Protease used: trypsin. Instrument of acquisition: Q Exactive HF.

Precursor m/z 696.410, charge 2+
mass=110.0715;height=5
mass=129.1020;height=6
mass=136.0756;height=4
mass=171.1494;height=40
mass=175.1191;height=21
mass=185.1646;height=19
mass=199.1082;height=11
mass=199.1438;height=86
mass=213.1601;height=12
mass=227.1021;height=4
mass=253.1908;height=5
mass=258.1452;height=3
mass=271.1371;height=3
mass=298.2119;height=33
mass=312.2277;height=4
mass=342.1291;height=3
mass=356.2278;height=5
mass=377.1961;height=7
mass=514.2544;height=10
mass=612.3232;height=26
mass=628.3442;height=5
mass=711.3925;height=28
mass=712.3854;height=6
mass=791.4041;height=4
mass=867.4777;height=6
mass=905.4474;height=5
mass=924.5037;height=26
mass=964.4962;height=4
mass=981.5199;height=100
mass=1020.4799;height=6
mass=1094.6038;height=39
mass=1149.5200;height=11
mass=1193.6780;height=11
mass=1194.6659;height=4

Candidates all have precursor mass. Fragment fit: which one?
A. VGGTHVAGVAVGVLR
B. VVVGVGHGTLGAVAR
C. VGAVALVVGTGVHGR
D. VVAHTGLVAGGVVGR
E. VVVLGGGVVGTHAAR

(E)
The number of matched b and y ions is 1 for A, 5 for B, 1 for C, 3 for D and 10 for E.

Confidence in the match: very strong, 99%
Explained peaks: imm(H) = 110.0715, a(2) = 171.1494, y(1) = 175.1191, internal VL-CO = 185.1646, b(2) = 199.1438, internal VL = 213.1601, internal VGT = 258.1452, b(3) = 298.2119, internal VVL = 312.2277, y(6) = 612.3232, y(7) = 711.3925, y(9) = 867.4777, y(10) = 924.5037, y(11)-NH3 = 964.4962, y(11) = 981.5199, y(12) = 1094.6038, y(13) = 1193.6780